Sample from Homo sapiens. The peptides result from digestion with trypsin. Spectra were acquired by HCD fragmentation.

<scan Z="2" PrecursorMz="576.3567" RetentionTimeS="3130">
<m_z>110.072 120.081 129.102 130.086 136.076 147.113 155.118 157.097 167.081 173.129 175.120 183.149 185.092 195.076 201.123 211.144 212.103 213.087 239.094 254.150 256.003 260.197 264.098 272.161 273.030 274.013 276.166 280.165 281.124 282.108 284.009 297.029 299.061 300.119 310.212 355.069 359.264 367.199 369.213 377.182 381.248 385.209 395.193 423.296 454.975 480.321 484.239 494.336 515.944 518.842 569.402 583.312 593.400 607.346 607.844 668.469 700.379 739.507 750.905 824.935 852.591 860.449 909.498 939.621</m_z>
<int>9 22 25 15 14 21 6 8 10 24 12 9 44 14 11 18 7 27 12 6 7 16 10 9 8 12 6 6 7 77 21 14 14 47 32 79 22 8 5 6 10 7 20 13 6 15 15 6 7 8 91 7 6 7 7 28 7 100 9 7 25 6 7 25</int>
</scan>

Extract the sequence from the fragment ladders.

Neutral precursor mass: 1150.699 Da, from m/z 576.3567 at charge 2+.

Stepping through the y ions from the C-terminus, beginning from water plus a proton (19.018):
y1 147.113: +128.095 = K
y2 260.197: +113.084 = L/I
y3 359.264: +99.067 = V
y5 569.402: +210.138 = a gap (could be L/I + P, in either order)
y6 668.469: +99.067 = V
y7 739.507: +71.038 = A
y8 852.591: +113.084 = L/I
y9 939.621: +87.030 = S
Between the last y ion and the whole peptide (MH+): 212.09 = a gap (could be D + P, in either order)

Here is the b series, read from the N-terminus and starting from a proton (1.007):
b2 213.087: +212.080 = a gap (could be D + P, in either order)
b3 300.119: +87.032 = S
b5 484.239: +184.120 = a gap (could be A + L/I, in either order)
b6 583.312: +99.073 = V

Combined: [212.080]SLAV[210.138]VLK. These steps give only the mass of each gap. Read L as L or I.

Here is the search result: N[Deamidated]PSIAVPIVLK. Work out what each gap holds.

Gap 212.080 -> N[Deamidated]P (212.080)
Gap 210.138 -> PI (210.137)
The peptide's calculated mass is 1150.696 Da.

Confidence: 99%
Peak identities:
y1	147.113
y2	260.197
y3	359.264
y5	569.402
y6	668.469
y7	739.507
y8	852.591
y9	939.621
y10 2+	518.842
b2	213.087
b3	300.119
b5	484.239
b6	583.312
y1-H2O	129.102
y1-NH3	130.086
b2-H2O	195.076
b3-H2O	282.108
b4-H2O	395.193
a2	185.092
SI-CO internal	173.129
PI-CO internal	183.149
SI internal	201.123
PI internal	211.144
SIA-H2O internal	254.150
SIA internal	272.161
VPI internal	310.212
PSIA internal	369.213
IAVP internal	381.248
PIVL internal	423.296